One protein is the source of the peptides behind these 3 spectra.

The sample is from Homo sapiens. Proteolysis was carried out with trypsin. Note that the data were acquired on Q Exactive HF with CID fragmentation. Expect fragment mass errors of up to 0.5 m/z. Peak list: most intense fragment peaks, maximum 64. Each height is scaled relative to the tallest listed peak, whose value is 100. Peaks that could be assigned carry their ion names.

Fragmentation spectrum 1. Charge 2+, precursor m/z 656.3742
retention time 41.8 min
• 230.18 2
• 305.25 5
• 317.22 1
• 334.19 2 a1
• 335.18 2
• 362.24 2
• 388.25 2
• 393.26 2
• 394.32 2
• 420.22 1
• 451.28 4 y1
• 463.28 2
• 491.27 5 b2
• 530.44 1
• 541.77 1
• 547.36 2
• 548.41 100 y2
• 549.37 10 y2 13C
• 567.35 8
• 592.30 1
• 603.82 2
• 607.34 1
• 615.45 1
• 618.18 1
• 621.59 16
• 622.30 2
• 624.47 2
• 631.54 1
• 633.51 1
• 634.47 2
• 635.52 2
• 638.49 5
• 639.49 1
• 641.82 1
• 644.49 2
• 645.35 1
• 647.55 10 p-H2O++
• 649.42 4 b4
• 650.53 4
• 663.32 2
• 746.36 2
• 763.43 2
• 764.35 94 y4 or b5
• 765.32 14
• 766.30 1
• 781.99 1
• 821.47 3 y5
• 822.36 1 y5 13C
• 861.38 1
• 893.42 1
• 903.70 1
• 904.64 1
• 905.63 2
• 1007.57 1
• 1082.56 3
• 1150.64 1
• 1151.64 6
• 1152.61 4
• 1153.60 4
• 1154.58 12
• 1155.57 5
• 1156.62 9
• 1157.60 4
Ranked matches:
- (tmtpro)-GEGTDPK(tmtpro): probable, 95%

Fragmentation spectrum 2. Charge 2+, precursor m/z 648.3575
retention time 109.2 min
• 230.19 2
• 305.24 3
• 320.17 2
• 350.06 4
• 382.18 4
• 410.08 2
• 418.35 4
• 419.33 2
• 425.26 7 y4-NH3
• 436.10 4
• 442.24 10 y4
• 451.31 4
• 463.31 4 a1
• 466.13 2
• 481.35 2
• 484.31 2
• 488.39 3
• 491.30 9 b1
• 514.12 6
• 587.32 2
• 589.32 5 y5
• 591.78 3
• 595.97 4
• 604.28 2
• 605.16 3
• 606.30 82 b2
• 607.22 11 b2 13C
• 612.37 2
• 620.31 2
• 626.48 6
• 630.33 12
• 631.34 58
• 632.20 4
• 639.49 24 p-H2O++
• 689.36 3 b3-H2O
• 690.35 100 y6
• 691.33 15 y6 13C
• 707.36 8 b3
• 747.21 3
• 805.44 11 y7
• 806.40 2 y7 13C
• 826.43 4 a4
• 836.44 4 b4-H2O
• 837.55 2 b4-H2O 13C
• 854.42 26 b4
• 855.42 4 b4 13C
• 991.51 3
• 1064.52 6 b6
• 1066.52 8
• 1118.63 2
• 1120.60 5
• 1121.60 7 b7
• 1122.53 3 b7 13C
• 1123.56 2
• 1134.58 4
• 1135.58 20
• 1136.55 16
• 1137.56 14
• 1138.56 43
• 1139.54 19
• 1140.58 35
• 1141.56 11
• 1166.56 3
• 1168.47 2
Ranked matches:
- (tmtpro)-WDTFPLGR: confident, 99%

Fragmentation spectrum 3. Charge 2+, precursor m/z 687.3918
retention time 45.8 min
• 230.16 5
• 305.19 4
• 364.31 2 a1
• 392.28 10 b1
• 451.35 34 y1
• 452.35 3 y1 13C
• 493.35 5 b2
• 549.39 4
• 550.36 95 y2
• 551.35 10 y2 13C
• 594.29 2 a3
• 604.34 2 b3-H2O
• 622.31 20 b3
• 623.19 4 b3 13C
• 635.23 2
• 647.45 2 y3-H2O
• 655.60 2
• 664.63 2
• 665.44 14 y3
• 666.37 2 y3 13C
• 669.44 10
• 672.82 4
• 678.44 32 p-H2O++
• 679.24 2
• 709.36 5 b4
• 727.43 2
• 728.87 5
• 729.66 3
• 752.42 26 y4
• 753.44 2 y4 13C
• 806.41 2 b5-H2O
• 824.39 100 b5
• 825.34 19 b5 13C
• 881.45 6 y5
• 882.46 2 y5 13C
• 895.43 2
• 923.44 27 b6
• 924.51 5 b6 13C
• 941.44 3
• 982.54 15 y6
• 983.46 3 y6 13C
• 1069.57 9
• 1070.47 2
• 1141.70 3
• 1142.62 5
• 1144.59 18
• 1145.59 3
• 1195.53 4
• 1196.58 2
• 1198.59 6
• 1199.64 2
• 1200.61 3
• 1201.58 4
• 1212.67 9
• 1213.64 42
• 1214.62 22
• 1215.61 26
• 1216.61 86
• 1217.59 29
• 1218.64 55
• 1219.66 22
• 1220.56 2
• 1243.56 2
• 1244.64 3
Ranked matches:
- (tmtpro)-STESDVK(tmtpro): confident, 99%

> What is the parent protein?
Ribosomal biogenesis protein LAS1L (LAS1L, Q9Y4W2).

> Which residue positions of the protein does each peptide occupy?
STESDVK (235-241), GEGTDPK (356-362), WDTFPLGR (647-654).

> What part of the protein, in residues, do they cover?
The peptides cover 22 of the 734 residues, i.e. 3%.